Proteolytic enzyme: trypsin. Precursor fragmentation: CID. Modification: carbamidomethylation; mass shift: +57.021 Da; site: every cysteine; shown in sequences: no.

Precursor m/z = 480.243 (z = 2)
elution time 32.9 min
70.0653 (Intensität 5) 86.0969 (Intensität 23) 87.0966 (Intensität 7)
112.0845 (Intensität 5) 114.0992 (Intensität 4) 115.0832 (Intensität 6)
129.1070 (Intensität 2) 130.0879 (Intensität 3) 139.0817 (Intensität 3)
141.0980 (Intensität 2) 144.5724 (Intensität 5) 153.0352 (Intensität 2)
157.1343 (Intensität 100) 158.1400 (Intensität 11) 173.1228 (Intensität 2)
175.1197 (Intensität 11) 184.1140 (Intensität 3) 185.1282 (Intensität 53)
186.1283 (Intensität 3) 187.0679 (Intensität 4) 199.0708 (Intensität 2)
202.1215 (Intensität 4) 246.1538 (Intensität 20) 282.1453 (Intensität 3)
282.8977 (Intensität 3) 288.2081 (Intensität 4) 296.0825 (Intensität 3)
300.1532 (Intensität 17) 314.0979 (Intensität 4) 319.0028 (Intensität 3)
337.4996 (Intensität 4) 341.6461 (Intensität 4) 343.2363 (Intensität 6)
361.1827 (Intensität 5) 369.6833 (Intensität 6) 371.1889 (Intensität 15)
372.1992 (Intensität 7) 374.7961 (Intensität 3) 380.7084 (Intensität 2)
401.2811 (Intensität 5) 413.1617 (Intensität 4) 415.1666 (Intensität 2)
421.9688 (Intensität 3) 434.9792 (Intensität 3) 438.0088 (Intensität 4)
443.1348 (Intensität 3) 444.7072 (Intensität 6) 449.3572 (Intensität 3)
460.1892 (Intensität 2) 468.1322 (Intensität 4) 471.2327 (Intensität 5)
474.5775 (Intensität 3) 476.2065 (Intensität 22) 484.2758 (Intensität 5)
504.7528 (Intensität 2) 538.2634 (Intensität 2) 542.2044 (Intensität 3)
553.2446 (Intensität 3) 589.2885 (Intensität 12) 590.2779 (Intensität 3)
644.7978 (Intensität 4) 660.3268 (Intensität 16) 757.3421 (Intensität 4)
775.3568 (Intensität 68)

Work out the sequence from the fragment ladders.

The neutral mass of the precursor (m/z 480.243, 2+) is 958.471 Da.

y ladder, starting at 19.018 for water plus a proton, read from the C-terminus:
y1 175.1197: +156.1019 = R
y2 246.1538: +71.0341 = A
y3 361.1827: +115.0289 = D
y4 476.2065: +115.0238 = D
y5 589.2885: +113.0820 = L/I
y6 660.3268: +71.0383 = A
y7 775.3568: +115.0300 = D
Last y ion to MH+: 184.12 = a gap that fits A + L/I (order open)

b series, N-terminal end first, starting from the mass of a proton (1.007):
b2 185.1282: +184.1209 = a gap that fits A + L/I (order open)
b3 300.1532: +115.0250 = D
b4 371.1889: +71.0357 = A
b5 484.2758: +113.0869 = L/I

Result: {184.1209}DALDDAR, incomplete where a mass is shown. L = Leu or Ile.

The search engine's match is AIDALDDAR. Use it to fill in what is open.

184.1209 = AI (calculated 184.121)
The peptide's calculated mass is 958.472 Da.

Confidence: 0.99
Fragment matches: 86.0969: Imm-L/I, 157.1343: a_2, 175.1197: y_1, 185.1282: b_2, 246.1538: y_2, 282.1453: b_3-H2O, 300.1532: b_3, 361.1827: y_3, 371.1889: b_4, 471.2327: precursor-H2O 2+, 476.2065: y_4, 484.2758: b_5, 589.2885: y_5, 660.3268: y_6, 757.3421: y_7-H2O, 775.3568: y_7